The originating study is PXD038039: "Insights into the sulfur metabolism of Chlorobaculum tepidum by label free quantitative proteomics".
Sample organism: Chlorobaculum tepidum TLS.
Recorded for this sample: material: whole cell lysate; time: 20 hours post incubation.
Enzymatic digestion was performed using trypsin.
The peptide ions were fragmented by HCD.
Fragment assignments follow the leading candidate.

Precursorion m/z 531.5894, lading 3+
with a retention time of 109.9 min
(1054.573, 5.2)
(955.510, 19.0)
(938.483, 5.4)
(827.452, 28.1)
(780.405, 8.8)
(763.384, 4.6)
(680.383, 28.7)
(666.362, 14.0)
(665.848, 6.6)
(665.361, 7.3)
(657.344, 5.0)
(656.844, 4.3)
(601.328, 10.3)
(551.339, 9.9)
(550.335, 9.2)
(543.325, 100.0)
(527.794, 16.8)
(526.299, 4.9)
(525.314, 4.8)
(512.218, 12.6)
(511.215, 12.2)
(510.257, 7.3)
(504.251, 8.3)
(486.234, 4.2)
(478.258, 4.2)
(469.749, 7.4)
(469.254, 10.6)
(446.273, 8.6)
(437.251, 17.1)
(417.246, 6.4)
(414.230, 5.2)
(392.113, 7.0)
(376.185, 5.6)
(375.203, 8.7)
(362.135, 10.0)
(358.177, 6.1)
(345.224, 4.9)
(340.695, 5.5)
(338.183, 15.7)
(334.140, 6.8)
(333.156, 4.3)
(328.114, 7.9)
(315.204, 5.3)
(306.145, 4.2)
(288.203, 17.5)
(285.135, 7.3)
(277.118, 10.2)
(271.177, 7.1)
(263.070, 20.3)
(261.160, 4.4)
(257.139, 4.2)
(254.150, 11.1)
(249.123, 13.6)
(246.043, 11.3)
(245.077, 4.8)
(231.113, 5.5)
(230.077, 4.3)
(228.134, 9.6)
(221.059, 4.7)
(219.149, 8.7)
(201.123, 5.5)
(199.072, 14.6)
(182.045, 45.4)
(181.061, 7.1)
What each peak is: [(199.072, "b2-CH4SO"), (228.134, "internal VQ"), (249.123, "internal EF-CO"), (257.139, "internal FH-CO"), (263.070, "b2"), (271.177, "y2-NH3"), (277.118, "internal EF"), (285.135, "internal FH"), (288.203, "y2"), (328.114, "b3-CH4SO"), (340.695, "y6++"), (345.224, "y3"), (358.177, "internal EFV-H2O"), (375.203, "internal FVQ"), (376.185, "internal EFV"), (392.113, "b3"), (414.230, "y7++"), (446.273, "y4"), (469.254, "y8-H2O++"), (469.749, "y8-NH3++"), (478.258, "y8++"), (510.257, "parent-CH4SO+++"), (525.314, "y5-H2O"), (526.299, "y5-NH3"), (527.794, "y9++"), (543.325, "y5"), (601.328, "y10++"), (656.844, "y11-H2O++"), (657.344, "y11-H2O++ isotope"), (665.848, "y11++"), (680.383, "y6"), (827.452, "y7"), (938.483, "y8-NH3"), (955.510, "y8"), (1054.573, "y9")]
What it could be: {"DM(ox)EFVQFHPTGLR": 0.99}
PTMs: oxidation on M2
Molecular formula: C71H105N19O21S
Theoretical neutral mass: 1591.7453 Da
Precursor mass error: +0.7 ppm
Share of listed intensity explained: 61%
Bond coverage: 10 of 12
Organism: Chlorobaculum tepidum
Observed mass: 1591.746 Da